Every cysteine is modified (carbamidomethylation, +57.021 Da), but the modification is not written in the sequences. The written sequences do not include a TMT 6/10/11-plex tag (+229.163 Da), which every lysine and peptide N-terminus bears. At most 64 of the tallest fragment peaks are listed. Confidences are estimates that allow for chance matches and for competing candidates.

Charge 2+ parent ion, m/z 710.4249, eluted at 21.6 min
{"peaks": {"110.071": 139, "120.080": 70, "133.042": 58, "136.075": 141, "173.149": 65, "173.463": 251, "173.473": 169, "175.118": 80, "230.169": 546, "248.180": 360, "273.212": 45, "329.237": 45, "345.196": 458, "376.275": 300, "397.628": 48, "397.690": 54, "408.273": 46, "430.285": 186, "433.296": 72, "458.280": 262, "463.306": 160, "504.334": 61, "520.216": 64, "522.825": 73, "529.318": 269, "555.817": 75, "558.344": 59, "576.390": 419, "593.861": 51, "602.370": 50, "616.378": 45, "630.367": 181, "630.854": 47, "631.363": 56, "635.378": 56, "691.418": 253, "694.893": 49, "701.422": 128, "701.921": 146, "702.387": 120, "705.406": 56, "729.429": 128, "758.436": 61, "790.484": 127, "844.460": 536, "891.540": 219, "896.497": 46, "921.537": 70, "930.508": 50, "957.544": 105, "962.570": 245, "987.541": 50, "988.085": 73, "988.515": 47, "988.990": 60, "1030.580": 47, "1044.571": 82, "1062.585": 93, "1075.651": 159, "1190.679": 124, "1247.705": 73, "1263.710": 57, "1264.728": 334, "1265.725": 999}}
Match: DIATVDLSK
Conf.: 99%
Modifications: only the fixed ones
Error: -2.4 ppm
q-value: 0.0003
Order not fixed by the main ion series: none
Marked peaks:
intact tag: 230.169
b1: 345.196
y1: 376.275
a2: 430.285
b2: 458.280
y2: 463.306
b3: 529.318
y3: 576.390
a4: 602.370
b4: 630.367
y4: 691.418
precursor-H2O 2+: 701.422
precursor-H2O 2+ 13C: 701.921
b5: 729.429
y5: 790.484
b6: 844.460
y6: 891.540
b7: 957.544
y7: 962.570
b8: 1044.571
y8: 1075.651

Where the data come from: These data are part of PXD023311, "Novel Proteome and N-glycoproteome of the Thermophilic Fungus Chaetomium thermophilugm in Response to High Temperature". Sample species: Thermochaetoides thermophila. Sample details: strain: CGMCC 3.17990; material: mycelium; medium: CCM medium; time: 3 days growth; temperature: 30, 50 and 55 °C mixed in one TMT set; fraction: 18. Digest: trypsin. The instrument was Q Exactive Plus, and the fragmentation method was HCD.